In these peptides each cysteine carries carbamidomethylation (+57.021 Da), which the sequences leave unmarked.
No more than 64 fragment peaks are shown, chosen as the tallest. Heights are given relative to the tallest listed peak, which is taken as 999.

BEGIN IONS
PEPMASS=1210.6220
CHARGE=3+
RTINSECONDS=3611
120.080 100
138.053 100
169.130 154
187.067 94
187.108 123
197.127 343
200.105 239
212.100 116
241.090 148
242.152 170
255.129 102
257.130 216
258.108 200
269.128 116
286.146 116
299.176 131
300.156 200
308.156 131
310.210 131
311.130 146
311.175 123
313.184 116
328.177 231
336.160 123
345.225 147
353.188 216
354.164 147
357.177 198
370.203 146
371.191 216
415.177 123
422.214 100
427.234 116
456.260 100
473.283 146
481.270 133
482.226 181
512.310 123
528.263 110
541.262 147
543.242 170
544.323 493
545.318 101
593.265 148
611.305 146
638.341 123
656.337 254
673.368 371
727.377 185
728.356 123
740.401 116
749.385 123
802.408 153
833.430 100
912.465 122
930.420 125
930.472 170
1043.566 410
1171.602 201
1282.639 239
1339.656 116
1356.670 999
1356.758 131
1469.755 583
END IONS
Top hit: ADVEQLAQQLEGLAQAQGNPVLGQQLQEEAQGLR
Match probability: 90%
Also possible: none
Chemical formula: C153H253N47O55
Precursor error: -0.1 ppm
Bond coverage: 14 of 33
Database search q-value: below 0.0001
Protein match: Prominin 2 (PROM2, G1SMB9)
Precursor neutral mass: 3628.844 Da
Annotated peaks: 345.225 (y(3)+), 473.283 (y(4)+), 544.323 (y(5)+), 673.368 (y(6)+), 802.408 (y(7)+), 930.472 (y(8)+), 1043.566 (y(9)+), 1171.602 (y(10)+), 1356.670 (y(12)+), 1469.755 (y(13)+), 415.177 (b(4)+), 543.242 (b(5)+), 656.337 (b(6)+), 1282.639 (b(12)+), 456.260 (y(4)-NH3+), 328.177 (y(6)-H2O++), 912.465 (y(8)-H2O+), 1339.656 (y(12)-NH3+), 200.105 (int. AQ), 242.152 (int. QL), 258.108 (int. EQ), 269.128 (int. GNP), 300.156 (int. LEG), 357.177 (int. VEQ), 371.191 (int. EQL), 427.234 (int. LGQQ)

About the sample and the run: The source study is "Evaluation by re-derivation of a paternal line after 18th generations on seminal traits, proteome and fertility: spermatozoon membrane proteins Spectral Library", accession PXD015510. Sample organism: Oryctolagus cuniculus cuniculus. Sample conditions: strain: paternal line R; material: spermatozoa. Enzyme: trypsin. Note that the instrument was TripleTOF 5600.